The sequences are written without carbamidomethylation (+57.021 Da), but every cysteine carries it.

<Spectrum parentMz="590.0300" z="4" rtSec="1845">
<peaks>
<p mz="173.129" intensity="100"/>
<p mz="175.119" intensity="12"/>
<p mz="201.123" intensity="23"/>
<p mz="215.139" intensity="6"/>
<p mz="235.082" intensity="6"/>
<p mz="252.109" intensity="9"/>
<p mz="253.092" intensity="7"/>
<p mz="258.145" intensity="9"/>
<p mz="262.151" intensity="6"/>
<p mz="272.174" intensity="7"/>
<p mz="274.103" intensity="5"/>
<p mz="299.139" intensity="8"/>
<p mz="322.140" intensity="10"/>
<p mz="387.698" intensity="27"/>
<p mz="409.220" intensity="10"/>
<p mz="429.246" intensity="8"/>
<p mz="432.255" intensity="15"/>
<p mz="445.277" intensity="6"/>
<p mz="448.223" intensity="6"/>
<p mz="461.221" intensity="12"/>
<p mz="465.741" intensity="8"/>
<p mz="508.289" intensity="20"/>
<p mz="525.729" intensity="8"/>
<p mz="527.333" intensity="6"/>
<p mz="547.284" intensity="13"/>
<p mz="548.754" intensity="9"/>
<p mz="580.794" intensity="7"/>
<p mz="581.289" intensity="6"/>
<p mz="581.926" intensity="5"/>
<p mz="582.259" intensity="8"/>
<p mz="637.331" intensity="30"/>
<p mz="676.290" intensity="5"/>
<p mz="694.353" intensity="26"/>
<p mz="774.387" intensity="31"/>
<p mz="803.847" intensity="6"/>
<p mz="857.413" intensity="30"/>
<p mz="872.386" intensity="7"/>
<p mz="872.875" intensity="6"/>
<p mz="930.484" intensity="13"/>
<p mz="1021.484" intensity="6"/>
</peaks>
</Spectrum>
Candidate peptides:
* SLIWNHDSEDTEGVHEVFSR: probable, 90%
Molecular formula: C102H149N29O36 | Monoisotopic mass: 2356.0720 Da | Precursor error: +8.0 ppm | Cleavages seen: 11 of 19 | Protein match: Heat shock protein 105 kDa (HSPH1, Q92598) | Protein positions: 403-422 | Observed mass: 2356.091 Da
Labelled peaks: 175.119 is y1 | 262.151 is y2 | 409.220 is y3 | 508.289 is y4 | 637.331 is y5 | 774.387 is y6 | 387.698 is y6++ | 930.484 is y8 | 465.741 is y8++ | 580.794 is y10++ | 803.847 is y14++ | 872.386 is y15++ | 581.926 is y15+++ | 201.123 is b2 | 173.129 is a2 | 252.109 is NH internal | 253.092 is HD internal | 582.259 is y15+++ isotope

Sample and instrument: The sample comes from Homo sapiens. The sample: material: lung tissue; clinical group: lung squamous cell carcinoma tumor; method: label-free LC-MS/MS, Q Exactive, basic reversed-phase fractionation; fraction: bRPLC fraction 03. MS/MS fragmentation: HCD.